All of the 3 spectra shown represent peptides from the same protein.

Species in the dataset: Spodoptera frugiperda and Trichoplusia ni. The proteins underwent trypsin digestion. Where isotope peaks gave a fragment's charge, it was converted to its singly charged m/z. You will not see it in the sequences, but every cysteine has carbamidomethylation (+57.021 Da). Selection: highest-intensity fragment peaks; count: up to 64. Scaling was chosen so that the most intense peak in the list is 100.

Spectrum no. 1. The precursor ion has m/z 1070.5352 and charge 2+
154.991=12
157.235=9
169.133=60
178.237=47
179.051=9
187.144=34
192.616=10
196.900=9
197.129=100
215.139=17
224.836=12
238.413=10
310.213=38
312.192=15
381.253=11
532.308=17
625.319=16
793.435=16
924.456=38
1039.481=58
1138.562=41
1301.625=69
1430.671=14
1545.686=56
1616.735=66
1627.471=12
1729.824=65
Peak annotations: 187.14 a2; 197.13 b2-H2O; 215.14 b2; 310.21 LPV internal; 312.19 b3; 381.25 PVIA internal; 532.31 y6; 625.32 PVIADE internal; 793.44 y8; 924.46 y9; 1039.48 y10; 1138.56 y11; 1301.63 y12; 1430.67 y13; 1545.69 y14; 1616.74 y15; 1729.82 y16
Likeliest peptide: TLPVIADEYVDMNFGTGAVK 0.99

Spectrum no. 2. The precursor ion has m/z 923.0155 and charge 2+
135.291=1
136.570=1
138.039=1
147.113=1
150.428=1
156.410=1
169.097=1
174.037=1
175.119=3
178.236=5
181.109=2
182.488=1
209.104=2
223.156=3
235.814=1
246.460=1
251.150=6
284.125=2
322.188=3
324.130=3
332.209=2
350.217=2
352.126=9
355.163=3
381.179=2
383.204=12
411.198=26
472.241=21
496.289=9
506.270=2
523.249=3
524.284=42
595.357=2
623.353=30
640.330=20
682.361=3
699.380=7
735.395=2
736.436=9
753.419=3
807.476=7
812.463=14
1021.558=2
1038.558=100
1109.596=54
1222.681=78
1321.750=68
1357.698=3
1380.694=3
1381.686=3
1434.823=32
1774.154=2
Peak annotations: 169.10 AP internal; 175.12 y1; 181.11 AH-CO internal; 209.10 AH internal; 223.16 HL-CO internal; 251.15 HL internal; 284.13 PGE internal; 322.19 AHL internal; 350.22 HLV internal; 383.20 a4; 411.20 b4; 496.29 a5; 506.27 b5-H2O; 524.28 b5; 595.36 a6; 623.35 b6; 699.38 y6; 736.44 b7; 807.48 b8; 812.46 y7; 1038.56 y9; 1109.60 y10; 1222.68 y11; 1321.75 y12; 1434.82 y13
Likeliest peptide: TTAHLVLAPELPGEQLR 0.99

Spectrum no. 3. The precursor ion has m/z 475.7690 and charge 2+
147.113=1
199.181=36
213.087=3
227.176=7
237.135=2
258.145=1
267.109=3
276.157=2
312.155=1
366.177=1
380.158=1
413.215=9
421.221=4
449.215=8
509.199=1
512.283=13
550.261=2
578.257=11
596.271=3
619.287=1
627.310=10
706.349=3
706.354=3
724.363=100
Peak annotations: 147.11 y1; 199.18 a2; 213.09 PD internal; 227.18 b2; 237.14 VH internal; 258.15 y2-H2O; 267.11 HE internal; 276.16 y2; 312.16 PDV internal; 366.18 VHE internal; 413.22 y3; 449.22 PDVH internal; 512.28 y4; 578.26 PDVHE internal; 627.31 y5; 706.35 y6-H2O; 724.36 y6
Likeliest peptide: IIPDVHEK 0.99

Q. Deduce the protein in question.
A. Valine--tRNA ligase (LOC113491923, A0A7E5V9I1, Trichoplusia ni).

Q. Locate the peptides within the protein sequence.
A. TLPVIADEYVDMNFGTGAVK (357-376), IIPDVHEK (485-492), TTAHLVLAPELPGEQLR (911-927).

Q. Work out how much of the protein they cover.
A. Coverage 4% (45/1041 residues).